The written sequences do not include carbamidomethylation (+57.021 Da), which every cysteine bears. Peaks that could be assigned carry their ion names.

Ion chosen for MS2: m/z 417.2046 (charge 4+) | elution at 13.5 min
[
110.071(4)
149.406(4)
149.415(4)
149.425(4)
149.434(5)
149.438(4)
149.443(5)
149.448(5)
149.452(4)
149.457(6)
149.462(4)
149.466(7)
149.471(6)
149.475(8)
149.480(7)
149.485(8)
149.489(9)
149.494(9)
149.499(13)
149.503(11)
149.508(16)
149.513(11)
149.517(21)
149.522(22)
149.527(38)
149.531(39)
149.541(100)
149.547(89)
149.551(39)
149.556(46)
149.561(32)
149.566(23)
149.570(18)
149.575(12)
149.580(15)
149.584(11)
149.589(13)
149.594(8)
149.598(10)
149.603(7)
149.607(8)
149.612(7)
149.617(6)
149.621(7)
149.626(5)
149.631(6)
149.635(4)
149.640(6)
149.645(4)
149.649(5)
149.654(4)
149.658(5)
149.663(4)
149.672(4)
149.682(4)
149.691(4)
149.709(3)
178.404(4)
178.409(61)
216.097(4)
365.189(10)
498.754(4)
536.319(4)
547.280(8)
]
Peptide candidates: not identified
Measured neutral mass: 1664.789 Da

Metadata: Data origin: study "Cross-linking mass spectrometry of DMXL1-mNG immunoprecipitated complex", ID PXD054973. Sample source (organism): Homo sapiens. Sample conditions: strain: U2OS; material: cells; genotype: DMXL1-mNeonGreen tagged; extract: anti-mNeonGreen immunoprecipitate, DSSO cross-linked peptides. Cleaved with trypsin. The peptide ions were fragmented by HCD; the mass spectrometer was Orbitrap Fusion Lumos.